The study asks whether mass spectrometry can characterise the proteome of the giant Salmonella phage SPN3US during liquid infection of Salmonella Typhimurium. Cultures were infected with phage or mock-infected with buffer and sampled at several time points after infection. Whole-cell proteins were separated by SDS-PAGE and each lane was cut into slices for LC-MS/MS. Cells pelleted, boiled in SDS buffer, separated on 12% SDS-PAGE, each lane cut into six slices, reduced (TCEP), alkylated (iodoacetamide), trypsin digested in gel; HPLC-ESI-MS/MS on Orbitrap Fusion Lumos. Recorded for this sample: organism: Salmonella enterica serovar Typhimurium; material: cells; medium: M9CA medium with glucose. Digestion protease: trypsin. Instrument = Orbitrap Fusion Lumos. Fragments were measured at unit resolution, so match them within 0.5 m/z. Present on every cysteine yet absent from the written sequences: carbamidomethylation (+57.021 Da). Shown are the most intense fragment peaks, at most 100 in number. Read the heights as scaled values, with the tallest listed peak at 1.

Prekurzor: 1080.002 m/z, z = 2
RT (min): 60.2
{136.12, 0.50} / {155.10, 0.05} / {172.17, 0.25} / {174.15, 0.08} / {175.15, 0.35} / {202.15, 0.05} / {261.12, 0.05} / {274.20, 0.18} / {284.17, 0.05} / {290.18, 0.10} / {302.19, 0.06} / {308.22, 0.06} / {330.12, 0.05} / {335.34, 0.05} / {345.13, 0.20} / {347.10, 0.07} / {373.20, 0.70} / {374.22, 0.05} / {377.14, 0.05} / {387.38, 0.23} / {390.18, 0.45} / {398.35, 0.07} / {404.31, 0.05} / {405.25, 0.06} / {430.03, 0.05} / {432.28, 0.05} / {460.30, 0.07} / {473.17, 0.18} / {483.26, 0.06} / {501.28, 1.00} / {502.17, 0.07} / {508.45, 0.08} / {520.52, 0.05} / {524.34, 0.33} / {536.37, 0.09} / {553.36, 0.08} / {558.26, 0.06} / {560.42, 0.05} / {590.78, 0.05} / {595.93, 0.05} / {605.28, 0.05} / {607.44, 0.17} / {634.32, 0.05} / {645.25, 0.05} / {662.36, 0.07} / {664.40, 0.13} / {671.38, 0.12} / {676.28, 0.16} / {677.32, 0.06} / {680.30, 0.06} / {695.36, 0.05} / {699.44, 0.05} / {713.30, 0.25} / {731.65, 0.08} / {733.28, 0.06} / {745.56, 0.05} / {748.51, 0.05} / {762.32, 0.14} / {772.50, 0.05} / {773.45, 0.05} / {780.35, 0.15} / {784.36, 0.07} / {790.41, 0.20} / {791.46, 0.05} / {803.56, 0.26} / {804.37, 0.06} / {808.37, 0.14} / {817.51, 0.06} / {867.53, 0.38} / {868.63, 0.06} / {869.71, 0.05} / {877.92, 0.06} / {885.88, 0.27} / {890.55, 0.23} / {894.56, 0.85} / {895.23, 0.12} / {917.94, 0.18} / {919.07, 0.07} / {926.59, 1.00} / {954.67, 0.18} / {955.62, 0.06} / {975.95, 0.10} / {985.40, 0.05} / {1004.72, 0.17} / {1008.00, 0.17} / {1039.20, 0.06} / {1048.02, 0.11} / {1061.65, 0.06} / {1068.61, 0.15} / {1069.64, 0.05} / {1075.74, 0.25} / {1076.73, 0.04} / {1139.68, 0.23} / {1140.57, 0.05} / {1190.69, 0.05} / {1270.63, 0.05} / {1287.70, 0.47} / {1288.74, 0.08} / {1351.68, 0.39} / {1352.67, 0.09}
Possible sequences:
* GSYPGW(diox)QPDANSPVM(ox)HLVR - 0.90
Calculated mass: 2157.9902 Da
Intensity explained: 37%
Bond coverage: 14 of 18
Precursor neutral mass: 2157.989 Da
Stretches of unproven order: G1-S2, G5-W6, P8-D9, P13-V14
Annotated peaks:
* 926.59 = y16++
* 136.12 = Y immonium
* 1351.68 = y12+
* 867.53 = y7+
* 175.15 = y1+
* 524.34 = y4+
* 1139.68 = y10+
* 387.38 = y3+
* 790.41 = b7-H2O+
* 274.20 = y2+
* 954.67 = y8+
* 1008.00 = y17++
* 676.28 = y12++
* 780.35 = a7+
* 1068.61 = y9+
* 808.37 = b7+
* 671.38 = y5+
* 290.18 = b3-H2O+
* 1352.67 = y12+ isotope
* 662.36 = b6-H2O+
* 405.25 = b4+
* 868.63 = y7+ isotope
* 680.30 = b6+
* 955.62 = y8+ isotope
* 308.22 = b3+
* 1140.57 = y10+ isotope
* 1069.64 = y9+ isotope
* 377.14 = a4+